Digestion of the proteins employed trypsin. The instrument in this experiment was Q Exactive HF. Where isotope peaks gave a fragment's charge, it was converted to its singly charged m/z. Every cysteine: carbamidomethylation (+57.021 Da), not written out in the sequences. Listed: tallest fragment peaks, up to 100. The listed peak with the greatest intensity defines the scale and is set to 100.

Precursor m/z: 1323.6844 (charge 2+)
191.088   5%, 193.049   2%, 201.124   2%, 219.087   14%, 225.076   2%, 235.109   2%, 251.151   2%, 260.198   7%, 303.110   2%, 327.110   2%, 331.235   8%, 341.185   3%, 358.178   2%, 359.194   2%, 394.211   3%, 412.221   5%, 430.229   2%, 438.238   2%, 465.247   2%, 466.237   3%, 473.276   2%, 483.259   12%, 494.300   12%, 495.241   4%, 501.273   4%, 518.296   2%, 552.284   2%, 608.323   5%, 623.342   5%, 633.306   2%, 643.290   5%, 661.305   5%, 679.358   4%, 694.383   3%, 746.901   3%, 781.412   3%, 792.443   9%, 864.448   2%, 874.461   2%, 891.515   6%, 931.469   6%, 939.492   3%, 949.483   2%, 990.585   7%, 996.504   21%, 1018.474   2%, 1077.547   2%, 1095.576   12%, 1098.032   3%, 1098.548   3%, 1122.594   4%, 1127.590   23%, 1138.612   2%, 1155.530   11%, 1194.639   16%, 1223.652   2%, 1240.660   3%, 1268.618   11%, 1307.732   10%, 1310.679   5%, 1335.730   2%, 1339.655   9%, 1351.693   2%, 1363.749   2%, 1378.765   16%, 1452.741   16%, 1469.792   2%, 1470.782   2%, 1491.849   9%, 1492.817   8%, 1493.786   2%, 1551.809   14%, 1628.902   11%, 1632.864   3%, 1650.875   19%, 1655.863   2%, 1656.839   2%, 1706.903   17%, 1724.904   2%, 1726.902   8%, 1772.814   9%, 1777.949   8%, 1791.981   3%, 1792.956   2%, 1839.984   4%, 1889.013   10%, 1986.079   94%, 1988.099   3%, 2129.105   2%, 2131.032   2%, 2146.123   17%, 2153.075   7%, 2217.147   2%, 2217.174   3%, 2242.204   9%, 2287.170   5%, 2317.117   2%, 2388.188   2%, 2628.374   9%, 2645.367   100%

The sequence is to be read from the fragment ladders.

The 2+ precursor at m/z 1323.6844 corresponds to a neutral mass of 2645.354 Da.

y ions, from the C-terminus, starting at water plus a proton (19.018):
y2 260.198: +241.180 = possibly K + L/I
y3 331.235: +71.037 = A
y4 494.300: +163.065 = Y
y5 623.342: +129.042 = E
y6 694.383: +71.041 = A
y7 781.412: +87.029 = S
y9 939.492: +158.080 = possibly A + S, or G + T
y10 996.504: +57.012 = G
y11 1095.576: +99.072 = V
y12 1194.639: +99.063 = V
y13 1307.732: +113.093 = L/I
y14 1378.765: +71.033 = A
y15 1491.849: +113.084 = L/I
y16 1628.902: +137.053 = H
y17 1791.981: +163.079 = Y
y19 1986.079: +194.098 = possibly G + H, or P + P
y20 2146.123: +160.044 = C(+57.02)
y21 2217.147: +71.024 = A
Last y -> MH+ (whole peptide): 429.21 = an open gap

b ladder, starting at 1.007 for a proton, read from the N-terminus:
b2 201.124: +200.117 = possibly L/I + S, or T + V
b4 359.194: +158.070 = possibly A + S, or G + T
b5 430.229: +71.035 = A
b6 501.273: +71.044 = A
b7 661.305: +160.032 = C(+57.02)
b? 1018.474: +357.169 = an open gap
b? 1155.530: +137.056 = H
b? 1268.618: +113.088 = L/I
b? 1339.655: +71.037 = A
b? 1452.741: +113.086 = L/I
b? 1551.809: +99.068 = V
b? 1650.875: +99.066 = V
b? 2153.075: +502.200 = an open gap

These steps get as far as <gap 200.117><gap 158.070>AAC<gap 194.098>YHLALVVG<gap 158.080>SAEYA<gap 241.180>, leaving the gaps open. Read L as L or I.

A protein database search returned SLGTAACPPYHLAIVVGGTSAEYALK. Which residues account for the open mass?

SL accounts for the 200.117 gap (calc. 200.116).
GT accounts for the 158.070 gap (calc. 158.069).
PP accounts for the 194.098 gap (calc. 194.106).
GT accounts for the 158.080 gap (calc. 158.069).
LK accounts for the 241.180 gap (calc. 241.179).
Calculated mass 2645.352 Da; observed 2645.354 Da.

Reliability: 99%
Peaks accounted for:
1986.08 y19
996.50 y10
1650.88 b16
2146.12 y20
1194.64 y12
1378.77 y14
1452.74 b14
1551.81 b15
494.30 y4
1095.58 y11
483.26 b6-H2O
1155.53 b11
1268.62 b12
1628.90 y16
1889.01 y18
1307.73 y13
1491.85 y15
1339.66 b13
331.24 y3
2153.08 b22
260.20 y2
643.29 b7-H2O
623.34 y5
608.32 internal PPYHL
412.22 b5-H2O
661.31 b7
501.27 b6
679.36 internal PPYHLA
495.24 internal PPYH
1632.86 b16-H2O
1791.98 y17
781.41 y7
939.49 y9
341.19 b4-H2O
694.38 y6
201.12 b2
2129.11 y20-NH3
1018.47 b10
235.11 internal YA
473.28 a6
251.15 internal HL
864.45 y8-H2O
2217.15 y21
430.23 b5
359.19 b4
358.18 internal PPY
633.31 a7